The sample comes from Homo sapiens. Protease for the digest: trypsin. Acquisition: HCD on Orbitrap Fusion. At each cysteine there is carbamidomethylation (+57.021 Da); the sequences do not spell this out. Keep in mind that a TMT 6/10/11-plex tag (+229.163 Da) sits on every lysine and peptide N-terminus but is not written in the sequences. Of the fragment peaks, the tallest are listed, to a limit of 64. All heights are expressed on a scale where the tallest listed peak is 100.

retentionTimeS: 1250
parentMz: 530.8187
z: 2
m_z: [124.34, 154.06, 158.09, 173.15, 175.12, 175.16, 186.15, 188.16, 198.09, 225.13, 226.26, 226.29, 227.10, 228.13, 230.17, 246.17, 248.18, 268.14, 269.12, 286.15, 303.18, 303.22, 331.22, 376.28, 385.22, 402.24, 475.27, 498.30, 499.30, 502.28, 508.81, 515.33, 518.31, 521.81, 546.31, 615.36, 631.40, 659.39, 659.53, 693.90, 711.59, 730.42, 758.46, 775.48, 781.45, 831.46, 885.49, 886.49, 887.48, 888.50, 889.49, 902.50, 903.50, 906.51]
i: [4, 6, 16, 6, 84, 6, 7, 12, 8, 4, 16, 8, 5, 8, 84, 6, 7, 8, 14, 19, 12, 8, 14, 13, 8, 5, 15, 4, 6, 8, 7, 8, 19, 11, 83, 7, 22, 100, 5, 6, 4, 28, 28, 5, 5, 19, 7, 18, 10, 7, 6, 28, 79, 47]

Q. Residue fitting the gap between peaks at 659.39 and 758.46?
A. Spacing 99.07 -> valine (V), residue mass 99.07.

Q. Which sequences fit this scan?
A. TGSALVQR
Match confidence: 99%

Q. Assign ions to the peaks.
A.
175.12: y1
303.18: y2
402.24: y3
515.33: y4
730.42: y7
331.22: b1
475.27: b3
546.31: b4
659.39: b5
758.46: b6
158.09: y1-NH3
286.15: y2-NH3
385.22: y3-NH3
498.30: y4-NH3
303.22: a1
518.31: a4
631.40: a5
521.81: parent-H2O(2+)
228.13: int VQ
230.17: intact tag

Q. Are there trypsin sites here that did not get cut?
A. No missed sites.